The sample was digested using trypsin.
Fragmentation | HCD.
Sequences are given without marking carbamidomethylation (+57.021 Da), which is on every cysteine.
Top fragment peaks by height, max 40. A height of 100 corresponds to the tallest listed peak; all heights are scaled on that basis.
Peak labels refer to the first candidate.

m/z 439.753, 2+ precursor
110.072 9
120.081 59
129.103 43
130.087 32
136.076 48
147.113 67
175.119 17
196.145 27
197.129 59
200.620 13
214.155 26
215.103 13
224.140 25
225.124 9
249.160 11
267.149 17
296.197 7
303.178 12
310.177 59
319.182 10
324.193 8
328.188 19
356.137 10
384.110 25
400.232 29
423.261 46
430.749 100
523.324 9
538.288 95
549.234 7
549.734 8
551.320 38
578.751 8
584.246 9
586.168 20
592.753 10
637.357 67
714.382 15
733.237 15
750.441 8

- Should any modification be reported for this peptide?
  No, none.

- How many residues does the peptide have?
  The peptide is 7 residues long.

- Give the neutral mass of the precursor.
  Taking the proton mass 1.00728 off the m/z and then multiplying by 2 gives 877.491 Da.

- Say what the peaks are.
  147.113 is y1 | 310.177 is y2 | 423.261 is y3 | 538.288 is y4 | 637.357 is y5 | 319.182 is y5++ | 750.441 is y6 | 129.103 is y1-H2O | 130.087 is y1-NH3 | 224.140 is b2-H2O | 225.124 is b2-NH3 | 324.193 is b3-NH3 | 551.320 is b5-H2O | 714.382 is b6-H2O | 214.155 is a2 | 430.749 is precursor-H2O++ | 215.103 is internal VD | 328.188 is internal LVD | 136.076 is imm Y

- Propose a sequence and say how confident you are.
  QLVDLYK
Est. probability: 99%

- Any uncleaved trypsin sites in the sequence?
  Count: 0.

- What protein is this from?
  Interleukin-12 receptor subunit beta-2 (IL12RB2, Q99665), residues 762 to 768.

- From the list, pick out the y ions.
  y1, y2, y3, y4, y5 and y6.

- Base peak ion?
  The ion observed at m/z 430.749 is precursor-H2O++. It represents the whole peptide after loss of water.